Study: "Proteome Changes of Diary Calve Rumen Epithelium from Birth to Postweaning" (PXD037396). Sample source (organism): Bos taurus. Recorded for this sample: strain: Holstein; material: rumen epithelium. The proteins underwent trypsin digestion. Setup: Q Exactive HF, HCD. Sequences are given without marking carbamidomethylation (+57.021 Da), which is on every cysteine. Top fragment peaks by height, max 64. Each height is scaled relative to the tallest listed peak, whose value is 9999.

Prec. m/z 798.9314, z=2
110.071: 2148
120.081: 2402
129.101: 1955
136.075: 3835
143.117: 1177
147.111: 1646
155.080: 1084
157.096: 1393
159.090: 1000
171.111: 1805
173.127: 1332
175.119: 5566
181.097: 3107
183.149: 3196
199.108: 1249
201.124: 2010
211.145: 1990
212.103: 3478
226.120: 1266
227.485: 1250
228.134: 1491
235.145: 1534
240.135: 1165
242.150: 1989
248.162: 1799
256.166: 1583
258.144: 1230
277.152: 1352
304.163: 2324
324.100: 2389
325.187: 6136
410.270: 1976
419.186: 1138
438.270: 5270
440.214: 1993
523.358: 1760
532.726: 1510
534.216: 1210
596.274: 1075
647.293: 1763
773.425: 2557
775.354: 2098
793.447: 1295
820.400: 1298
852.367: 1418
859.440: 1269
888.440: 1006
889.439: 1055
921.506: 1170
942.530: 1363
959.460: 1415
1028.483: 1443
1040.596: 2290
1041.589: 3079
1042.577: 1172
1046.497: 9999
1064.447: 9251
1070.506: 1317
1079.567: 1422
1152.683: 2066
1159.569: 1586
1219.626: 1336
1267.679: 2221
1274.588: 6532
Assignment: IPNLLPEGSVDVDTK
ID confidence: 99%
Theoretical neutral mass: 1595.8407 Da
Intensity explained: 26%
Bonds covered: 8 of 14
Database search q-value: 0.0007
Protein match: Uncharacterized protein (LOC281376, F1MG91)
Precursor neutral mass: 1595.848 Da
Stretches of unproven order: I1-P2, P6-E7, G8-S9, V10-D13
Identified fragments:
* 1046.497 = y10
* 325.187 = b3
* 438.270 = b4
* 183.149 = a2
* 211.145 = b2
* 129.101 = y1-H2O
* 248.162 = y2
* 147.111 = y1
* 1159.569 = y11
* 1028.483 = y10-H2O
* 820.400 = y8
* 921.506 = b9